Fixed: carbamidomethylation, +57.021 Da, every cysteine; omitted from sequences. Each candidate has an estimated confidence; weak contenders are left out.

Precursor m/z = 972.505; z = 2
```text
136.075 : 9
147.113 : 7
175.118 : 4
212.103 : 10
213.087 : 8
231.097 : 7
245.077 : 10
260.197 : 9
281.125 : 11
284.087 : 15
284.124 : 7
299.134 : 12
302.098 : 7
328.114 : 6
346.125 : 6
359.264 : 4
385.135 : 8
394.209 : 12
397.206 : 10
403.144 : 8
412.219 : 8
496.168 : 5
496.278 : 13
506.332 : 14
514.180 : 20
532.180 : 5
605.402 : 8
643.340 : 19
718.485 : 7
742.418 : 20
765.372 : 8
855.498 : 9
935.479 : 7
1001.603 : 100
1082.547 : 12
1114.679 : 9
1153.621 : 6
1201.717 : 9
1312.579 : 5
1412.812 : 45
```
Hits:
  EGDETPNSIPADIVFVIK - 95%
Modified residues: none | Monoisotopic mass: 1942.9888 Da | Explained intensity: 78% | Cleavages seen: 11 of 17 | Protein: DnaJ homolog subfamily B member 4 (Dnajb4, Q9D832) | Taxon: Mus musculus | Precursor neutral mass: 1942.995 Da | Residues the ladder does not order: E1-D3, E4-T5, P6-N7, P10-D12
Labelled peaks: 147.113: y1, 212.103: PN internal, 213.087: ET-18 internal, 231.097: ET internal, 245.077: DE internal, 260.197: y2, 281.125: PNS-18 internal, 284.087: b3-18, 284.124: PAD internal, 299.134: PNS internal, 302.098: b3, 328.114: DET-18 internal, 346.125: DET internal, 359.264: y3, 397.206: IPAD internal, 403.144: GDET internal, 412.219: PNSI internal, 496.278: PADIV internal, 506.332: y4, 514.180: b5-18, 605.402: y5, 643.340: PADIVF internal, 718.485: y6, 1001.603: y9, 1114.679: y10, 1201.717: y11, 1412.812: y13

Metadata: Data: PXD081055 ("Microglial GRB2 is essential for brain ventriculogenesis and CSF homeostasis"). The sample was prepared from Mus musculus. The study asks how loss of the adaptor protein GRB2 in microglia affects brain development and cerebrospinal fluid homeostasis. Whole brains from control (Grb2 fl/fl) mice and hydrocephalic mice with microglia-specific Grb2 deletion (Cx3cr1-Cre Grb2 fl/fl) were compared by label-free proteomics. Experimental condition: material: whole brain; genotype: wild type (Grb2 fl/fl control). Enzyme used for proteolysis: trypsin. The spectra come from Q Exactive Plus, and fragmentation was by HCD.